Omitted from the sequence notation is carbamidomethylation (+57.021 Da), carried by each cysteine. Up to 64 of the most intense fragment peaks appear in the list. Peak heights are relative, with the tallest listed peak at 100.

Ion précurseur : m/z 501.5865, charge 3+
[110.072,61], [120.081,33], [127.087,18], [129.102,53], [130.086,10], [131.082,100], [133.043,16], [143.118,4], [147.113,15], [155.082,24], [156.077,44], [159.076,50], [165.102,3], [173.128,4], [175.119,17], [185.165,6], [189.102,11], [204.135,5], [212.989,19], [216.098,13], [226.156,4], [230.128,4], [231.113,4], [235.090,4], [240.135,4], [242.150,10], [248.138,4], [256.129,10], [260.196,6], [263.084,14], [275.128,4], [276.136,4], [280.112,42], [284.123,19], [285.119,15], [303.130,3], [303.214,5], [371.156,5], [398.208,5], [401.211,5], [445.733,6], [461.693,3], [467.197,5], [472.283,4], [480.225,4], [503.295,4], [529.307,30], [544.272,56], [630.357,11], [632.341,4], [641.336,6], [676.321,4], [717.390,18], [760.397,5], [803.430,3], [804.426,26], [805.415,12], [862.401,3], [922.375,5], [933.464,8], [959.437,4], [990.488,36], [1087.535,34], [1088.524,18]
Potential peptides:
  SAGSIPGESSTPERK (99%)
Modified residues: none; Elemental formula: C61H103N19O25; Theoretical neutral mass: 1501.7372 Da; Precursor error: +0.3 ppm; Share of listed intensity explained: 56%; Bonds covered: 12 of 14; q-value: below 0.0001
Peak labels: 131.082 = a2 | 544.272 = y10++ | 129.102 = y1-H2O | 159.076 = b2 | 990.488 = y9 | 1087.535 = y10 | 529.307 = y4 | 804.426 = y7 | 155.082 = int. PG | 284.123 = int. PGE | 717.390 = y6 | 127.087 = int. PG-CO | 147.113 = y1 | 285.119 = b4-H2O | 216.098 = b3 | 630.357 = y5 | 130.086 = y1-NH3 | 933.464 = y8 | 371.156 = int. PGES | 303.214 = y2 | 398.208 = b5-H2O | 303.130 = b4

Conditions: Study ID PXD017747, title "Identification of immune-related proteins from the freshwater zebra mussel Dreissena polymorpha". The origin of the sample is Dreissena polymorpha. Digestion: trypsin. The peptides were measured on Q Exactive HF.